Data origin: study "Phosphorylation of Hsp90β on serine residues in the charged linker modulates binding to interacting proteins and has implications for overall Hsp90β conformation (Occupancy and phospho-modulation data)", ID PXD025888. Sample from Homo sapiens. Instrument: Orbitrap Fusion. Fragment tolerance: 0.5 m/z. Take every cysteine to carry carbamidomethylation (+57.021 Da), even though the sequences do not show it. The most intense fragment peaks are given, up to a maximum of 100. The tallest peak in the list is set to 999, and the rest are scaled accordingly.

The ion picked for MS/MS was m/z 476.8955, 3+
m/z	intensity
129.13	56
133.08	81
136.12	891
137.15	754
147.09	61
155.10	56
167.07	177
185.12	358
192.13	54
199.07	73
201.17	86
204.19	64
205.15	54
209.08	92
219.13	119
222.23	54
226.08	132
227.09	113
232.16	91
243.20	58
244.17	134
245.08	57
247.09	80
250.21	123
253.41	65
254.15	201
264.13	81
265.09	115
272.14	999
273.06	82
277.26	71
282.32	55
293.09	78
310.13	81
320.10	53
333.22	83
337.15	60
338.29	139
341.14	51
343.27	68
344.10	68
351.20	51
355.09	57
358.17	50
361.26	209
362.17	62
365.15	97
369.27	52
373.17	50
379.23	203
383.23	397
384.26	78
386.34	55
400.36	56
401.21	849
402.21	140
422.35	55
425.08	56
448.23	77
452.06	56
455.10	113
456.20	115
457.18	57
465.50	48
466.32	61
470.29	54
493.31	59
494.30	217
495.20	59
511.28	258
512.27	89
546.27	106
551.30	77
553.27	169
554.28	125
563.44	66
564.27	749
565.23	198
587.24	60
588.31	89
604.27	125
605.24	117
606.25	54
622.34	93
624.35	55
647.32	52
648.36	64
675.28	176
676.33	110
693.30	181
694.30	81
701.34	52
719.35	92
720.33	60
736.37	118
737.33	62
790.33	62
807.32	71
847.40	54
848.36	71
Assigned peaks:
  185.12 y1
  272.14 y2
  401.21 y3
  201.17 y3 2+
  564.27 y4
  693.30 y5
  807.32 y6
  250.21 b2
  379.23 b3
  494.30 b4
  622.34 b5
  736.37 b6
  167.07 y1-H2O
  254.15 y2-H2O
  383.23 y3-H2O
  546.27 y4-H2O
  232.16 b2-H2O
  361.26 b3-H2O
  604.27 b5-H2O
  847.40 b7-H2O
  222.23 a2
  351.20 a3
  136.12 Y immonium
  402.21 y3 13C
  495.20 b4 13C
  565.23 y4 13C
  694.30 y5 13C
  737.33 b6 13C
Suggested sequence: K[Label:13C(6)15N(2)]LEDQNEYESR[Label:13C(6)15N(4)] (confidence 99%)
Modifications: a heavy SILAC label on K1 and a heavy SILAC label on R11; Formula: C46[13C]12H91N11[15N]6O24; Calculated mass: 1427.6648 Da; Error: -0.1 ppm; Intensity explained: 52%; Bond coverage: 9 of 10; Protein: Oxysterol-binding protein-related protein 9 (OSBPL9, Q96SU4); Position in protein: 656-666; Neutral mass: 1427.665 Da; Order taken from the database: K1-L2